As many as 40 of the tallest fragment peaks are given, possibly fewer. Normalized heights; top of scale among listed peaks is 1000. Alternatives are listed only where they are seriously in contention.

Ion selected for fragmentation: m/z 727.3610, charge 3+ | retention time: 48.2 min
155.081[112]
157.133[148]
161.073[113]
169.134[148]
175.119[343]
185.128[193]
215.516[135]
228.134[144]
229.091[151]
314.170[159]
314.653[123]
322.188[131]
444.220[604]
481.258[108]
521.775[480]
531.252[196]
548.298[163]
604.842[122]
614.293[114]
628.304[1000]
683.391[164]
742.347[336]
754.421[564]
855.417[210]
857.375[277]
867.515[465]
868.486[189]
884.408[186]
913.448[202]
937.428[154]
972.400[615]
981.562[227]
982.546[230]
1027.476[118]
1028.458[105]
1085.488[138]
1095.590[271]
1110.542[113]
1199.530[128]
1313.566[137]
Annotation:
y1 175.119
y4 444.220
y5 531.252
y6 628.304
y6^2 314.653
y7 742.347
y8 857.375
y9 972.400
y10 1085.488
y11 1199.530
y12 1313.566
b2 185.128
b6 683.391
b7 754.421
b10 1095.590
b10^2 548.298
b11^2 604.842
a2 157.133
PG internal 155.081
LN internal 228.134
NN internal 229.091
Proposed peptides:
#1 LARVENALNNLDDNPSPGDR (high)
Modifications: none
Theoretical neutral mass: 2179.0618 Da
Precursor mass error: -0.3 ppm
Cleavages seen: 13 of 19
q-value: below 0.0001
Source protein: Protein Shroom2 (Shroom2, A2ALU4)
Location: 1374-1393
Neutral mass: 2179.061 Da
Order taken from the database: L1-A2, R3-N6, P17-D19

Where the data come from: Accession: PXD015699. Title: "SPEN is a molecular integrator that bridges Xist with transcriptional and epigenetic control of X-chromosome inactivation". The material is from Mus musculus. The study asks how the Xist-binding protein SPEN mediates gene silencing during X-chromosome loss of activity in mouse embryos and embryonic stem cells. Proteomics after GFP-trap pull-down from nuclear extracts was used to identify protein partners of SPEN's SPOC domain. Recorded for this sample: material: nuclear extract; extract: GFP-trap immunoprecipitate. Proteolytic enzyme: trypsin. Mass spectrometer Q Exactive HF-X, fragmentation HCD.